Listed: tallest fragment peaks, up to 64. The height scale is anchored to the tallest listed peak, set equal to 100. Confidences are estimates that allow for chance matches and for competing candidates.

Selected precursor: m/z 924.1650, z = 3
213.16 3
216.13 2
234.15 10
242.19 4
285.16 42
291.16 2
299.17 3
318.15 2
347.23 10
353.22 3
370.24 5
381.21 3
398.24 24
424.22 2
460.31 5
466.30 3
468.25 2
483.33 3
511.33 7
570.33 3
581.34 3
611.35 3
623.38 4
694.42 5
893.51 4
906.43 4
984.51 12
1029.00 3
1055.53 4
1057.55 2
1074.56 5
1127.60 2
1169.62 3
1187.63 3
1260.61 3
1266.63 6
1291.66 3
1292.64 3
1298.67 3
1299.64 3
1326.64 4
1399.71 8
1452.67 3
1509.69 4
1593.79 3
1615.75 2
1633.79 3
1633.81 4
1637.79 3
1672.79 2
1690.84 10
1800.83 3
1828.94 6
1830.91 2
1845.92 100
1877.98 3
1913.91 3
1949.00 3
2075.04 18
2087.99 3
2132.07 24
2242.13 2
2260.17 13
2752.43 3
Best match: GQVIIKPGSVTPH[Carbamidomethyl]TEFEAQAYILSK [likely]; else GQVIIK[Carbamidomethyl]PGSVTPHTEFEAQAYILSK [long shot]
Positional isomers that this scan does not fully resolve.
Protein: Elongation factor Tu (tuf2, A0ABY3Z539)
Residues: 293-317
Observed mass: 2769.473 Da
Fragment ions (first sequence): 285.16 = b3, 2132.07 = y19, 398.24 = b4, 2260.17 = y20, 234.15 = y2, 1690.84 = y14, 347.23 = y3, 1399.71 = y12, 511.33 = b5, 460.31 = y4, 370.24 = a4, 694.42 = y6, 1074.56 = b20^2, 893.51 = y8, 623.38 = y5, 242.19 = internal IK, 1877.98 = b17, 483.33 = a5, 213.16 = internal VI, 1593.79 = y13, 1169.62 = y10, 1298.67 = y11, 381.21 = b4-NH3, 1949.00 = b18, 216.13 = y2-H2O

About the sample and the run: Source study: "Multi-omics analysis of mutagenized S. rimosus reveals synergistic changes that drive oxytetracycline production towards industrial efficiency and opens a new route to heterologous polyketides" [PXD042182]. Organism(s): Streptomyces rimosus subsp. rimosus. Experimental condition: material: cells. Digestion protease: trypsin. Spectrometer: Q Exactive HF. The software merged each recognised isotope cluster into one peak at charge 1.